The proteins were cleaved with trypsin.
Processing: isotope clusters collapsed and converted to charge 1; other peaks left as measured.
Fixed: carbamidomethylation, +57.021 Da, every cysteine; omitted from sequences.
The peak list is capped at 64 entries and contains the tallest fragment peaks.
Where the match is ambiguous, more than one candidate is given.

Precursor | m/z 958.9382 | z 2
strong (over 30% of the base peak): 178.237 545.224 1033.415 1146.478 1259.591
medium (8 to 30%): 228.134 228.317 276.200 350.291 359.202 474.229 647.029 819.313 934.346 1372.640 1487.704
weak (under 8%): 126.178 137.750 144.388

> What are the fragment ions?
228.134: b2, 359.202: y3, 474.229: y4, 545.224: b5, 819.313: y7, 934.346: y8, 1033.415: y9, 1146.478: y10, 1259.591: y11, 1372.640: y12, 1487.704: y13

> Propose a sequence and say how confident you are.
INDSDLLLVDDDDDSPR
Confidence: 99%

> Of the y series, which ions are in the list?
y3, y4, y7, y8, y9, y10, y11, y12 and y13.

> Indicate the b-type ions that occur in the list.
b2 and b5.